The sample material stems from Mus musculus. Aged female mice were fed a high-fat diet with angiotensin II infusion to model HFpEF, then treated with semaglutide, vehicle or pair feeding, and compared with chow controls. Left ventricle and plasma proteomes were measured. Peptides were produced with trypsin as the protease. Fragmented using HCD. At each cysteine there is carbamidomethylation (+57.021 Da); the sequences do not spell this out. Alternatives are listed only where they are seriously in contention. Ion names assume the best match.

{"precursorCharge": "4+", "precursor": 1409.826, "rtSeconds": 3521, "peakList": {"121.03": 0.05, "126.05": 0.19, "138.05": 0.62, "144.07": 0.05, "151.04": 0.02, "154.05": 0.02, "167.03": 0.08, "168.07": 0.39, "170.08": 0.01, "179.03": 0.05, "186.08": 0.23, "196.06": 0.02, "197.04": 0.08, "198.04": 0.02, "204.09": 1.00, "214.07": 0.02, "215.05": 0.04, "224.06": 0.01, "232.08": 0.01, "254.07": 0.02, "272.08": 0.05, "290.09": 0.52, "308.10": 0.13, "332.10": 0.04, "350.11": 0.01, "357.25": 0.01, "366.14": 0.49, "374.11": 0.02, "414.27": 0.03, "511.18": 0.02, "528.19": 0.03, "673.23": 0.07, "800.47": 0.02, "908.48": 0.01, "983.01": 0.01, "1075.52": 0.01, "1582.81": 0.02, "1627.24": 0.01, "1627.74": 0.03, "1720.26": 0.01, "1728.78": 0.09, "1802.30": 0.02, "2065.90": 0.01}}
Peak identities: none
Rank 1: no peptide assigned